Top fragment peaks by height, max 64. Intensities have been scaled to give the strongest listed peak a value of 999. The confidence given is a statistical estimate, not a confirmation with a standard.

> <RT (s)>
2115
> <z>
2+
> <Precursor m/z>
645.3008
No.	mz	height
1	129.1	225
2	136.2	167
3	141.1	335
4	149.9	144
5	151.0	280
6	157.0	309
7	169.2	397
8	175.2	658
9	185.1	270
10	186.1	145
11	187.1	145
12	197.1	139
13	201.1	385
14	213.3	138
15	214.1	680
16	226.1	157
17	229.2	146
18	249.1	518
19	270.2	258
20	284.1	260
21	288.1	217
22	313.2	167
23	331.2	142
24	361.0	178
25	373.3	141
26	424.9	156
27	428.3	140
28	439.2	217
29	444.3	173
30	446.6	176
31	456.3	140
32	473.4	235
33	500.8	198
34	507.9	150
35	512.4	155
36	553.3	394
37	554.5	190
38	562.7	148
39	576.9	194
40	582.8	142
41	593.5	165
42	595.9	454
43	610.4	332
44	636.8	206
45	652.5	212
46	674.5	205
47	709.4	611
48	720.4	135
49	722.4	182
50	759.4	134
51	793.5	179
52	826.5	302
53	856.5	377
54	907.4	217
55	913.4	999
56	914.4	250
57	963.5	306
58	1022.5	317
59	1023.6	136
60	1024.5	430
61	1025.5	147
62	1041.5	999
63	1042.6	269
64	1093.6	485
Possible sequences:
  TM[+15.9949]QGFGVNTYR	99%
Modified residues: oxidation on M2
Molecular formula: C55H84N16O18S
Calculated mass: 1288.5870 Da
Precursor error: +0.0 ppm
Organism: Mycolicibacterium smegmatis
Stretches of unproven order: T1-M2, T9-Y10
Peaks accounted for:
175.2 → y1
439.2 → y3
553.3 → y4
652.5 → y5
709.4 → y6
856.5 → y7
913.4 → y8
1041.5 → y9
249.1 → b2
720.4 → b7-NH3
136.2 → imm(Y)
554.5 → y4 isotope
914.4 → y8 isotope
1042.6 → y9 isotope

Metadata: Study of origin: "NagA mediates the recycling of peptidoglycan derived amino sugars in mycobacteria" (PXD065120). Sample organism: Mycolicibacterium smegmatis. Conditions of this sample: material: whole cells; medium: Middlebrook 7H9; time: mid-exponential phase (OD600 0.8); genotype: nagA deletion mutant. Protein cleavage by trypsin. The instrument in this experiment was Orbitrap Fusion. Fragments were measured at unit resolution, so match them within 0.5 m/z.